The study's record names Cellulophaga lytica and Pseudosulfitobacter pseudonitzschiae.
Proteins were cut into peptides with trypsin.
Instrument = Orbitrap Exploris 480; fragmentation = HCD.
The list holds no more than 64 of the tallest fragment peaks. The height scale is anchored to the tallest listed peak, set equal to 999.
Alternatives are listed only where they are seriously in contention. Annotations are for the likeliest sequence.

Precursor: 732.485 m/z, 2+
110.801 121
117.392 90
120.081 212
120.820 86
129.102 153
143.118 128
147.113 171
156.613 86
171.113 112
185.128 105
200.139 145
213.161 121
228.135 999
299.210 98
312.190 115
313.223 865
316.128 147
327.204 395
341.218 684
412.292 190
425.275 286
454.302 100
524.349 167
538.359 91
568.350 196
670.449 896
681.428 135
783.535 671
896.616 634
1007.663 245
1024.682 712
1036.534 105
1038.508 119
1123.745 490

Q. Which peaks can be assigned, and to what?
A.
y1 +K 147.11
y6 670.45
y7 +I 783.54
y8 +I 896.62
y9 +Q 1024.68
y10 +V 1123.75
b2 +IG 171.11
b3 +G 228.14
b4 +I 341.22
b6 +VQ 568.35
b7 +I 681.43
y1-H2O 129.10
a2 143.12
a3 200.14
a4 313.22
internal IV 213.16
internal IPT 312.19
internal GGIV 327.20
internal IIPT 425.28
internal IVQI 454.30

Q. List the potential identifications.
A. {"IGGIVQIIPTILVK": 0.99}

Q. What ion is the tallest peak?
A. m/z 228.135 corresponds to b3, i.e. the first 3 residues (IGG), charge 1+.

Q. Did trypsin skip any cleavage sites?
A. Zero.

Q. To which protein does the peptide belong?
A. cytochrome-c oxidase (Celly_2050, F0RE97, Cellulophaga lytica), residues 508 to 521.

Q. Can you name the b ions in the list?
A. b2, b3, b4, b6 and b7.